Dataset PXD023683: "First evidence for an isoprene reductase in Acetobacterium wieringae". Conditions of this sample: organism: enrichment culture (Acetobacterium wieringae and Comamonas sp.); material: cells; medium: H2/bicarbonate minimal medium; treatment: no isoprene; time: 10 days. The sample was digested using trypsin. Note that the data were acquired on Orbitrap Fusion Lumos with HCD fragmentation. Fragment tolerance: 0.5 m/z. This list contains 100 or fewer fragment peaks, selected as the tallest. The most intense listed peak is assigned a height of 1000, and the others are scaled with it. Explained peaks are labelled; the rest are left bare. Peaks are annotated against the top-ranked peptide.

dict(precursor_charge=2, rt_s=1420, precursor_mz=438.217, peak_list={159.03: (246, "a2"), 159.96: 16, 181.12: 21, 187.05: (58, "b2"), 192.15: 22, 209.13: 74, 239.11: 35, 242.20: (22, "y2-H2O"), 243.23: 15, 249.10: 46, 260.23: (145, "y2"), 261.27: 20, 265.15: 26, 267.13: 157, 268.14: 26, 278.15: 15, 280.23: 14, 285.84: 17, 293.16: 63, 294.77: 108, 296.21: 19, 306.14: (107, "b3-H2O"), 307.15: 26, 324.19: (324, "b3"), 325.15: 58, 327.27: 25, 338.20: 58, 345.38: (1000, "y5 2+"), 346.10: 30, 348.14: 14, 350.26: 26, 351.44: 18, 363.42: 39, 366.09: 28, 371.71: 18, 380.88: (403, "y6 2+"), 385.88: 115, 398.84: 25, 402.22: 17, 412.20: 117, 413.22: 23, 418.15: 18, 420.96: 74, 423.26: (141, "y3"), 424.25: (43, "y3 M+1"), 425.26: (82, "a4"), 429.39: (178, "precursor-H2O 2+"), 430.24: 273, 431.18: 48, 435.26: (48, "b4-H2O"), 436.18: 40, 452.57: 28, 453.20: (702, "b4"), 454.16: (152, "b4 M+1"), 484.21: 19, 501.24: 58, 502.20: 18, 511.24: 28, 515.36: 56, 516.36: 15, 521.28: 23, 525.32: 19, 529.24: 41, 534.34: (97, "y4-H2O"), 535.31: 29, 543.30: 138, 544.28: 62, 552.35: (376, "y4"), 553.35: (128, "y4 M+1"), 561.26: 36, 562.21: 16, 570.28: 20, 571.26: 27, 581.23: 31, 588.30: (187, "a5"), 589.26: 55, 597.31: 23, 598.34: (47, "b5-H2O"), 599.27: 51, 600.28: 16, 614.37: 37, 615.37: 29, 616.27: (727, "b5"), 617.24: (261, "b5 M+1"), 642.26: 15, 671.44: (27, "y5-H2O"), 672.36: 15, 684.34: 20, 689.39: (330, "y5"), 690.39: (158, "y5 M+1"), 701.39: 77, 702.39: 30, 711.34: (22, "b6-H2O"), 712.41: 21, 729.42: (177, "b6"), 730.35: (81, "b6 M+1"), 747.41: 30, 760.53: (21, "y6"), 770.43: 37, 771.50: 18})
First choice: DAHEYLK - secure, 99%
Chemical formula: C39H58N10O13
Monoisotopic mass: 874.4185 Da
Cleavages seen: 6 of 6
Residues the ladder does not order: none